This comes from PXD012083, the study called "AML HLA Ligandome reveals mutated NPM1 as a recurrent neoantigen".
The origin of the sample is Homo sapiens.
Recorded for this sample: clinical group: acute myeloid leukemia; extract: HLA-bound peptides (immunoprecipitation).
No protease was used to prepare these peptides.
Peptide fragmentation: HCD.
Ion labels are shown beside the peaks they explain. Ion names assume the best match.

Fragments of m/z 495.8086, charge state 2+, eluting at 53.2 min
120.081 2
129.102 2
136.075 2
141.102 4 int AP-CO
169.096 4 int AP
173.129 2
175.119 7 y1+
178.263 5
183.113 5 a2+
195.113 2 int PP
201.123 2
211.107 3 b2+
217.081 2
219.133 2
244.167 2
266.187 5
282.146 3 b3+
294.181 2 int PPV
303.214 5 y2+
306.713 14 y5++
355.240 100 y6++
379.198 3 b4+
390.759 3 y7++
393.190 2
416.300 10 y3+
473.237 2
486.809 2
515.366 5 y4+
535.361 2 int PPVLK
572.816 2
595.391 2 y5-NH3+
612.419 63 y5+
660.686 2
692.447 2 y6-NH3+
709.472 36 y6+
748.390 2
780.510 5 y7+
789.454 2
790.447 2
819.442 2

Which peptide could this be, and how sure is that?
1) (pyro)-QVAPPVLKR, probability 99%

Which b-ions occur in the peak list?
b2, b3 and b4.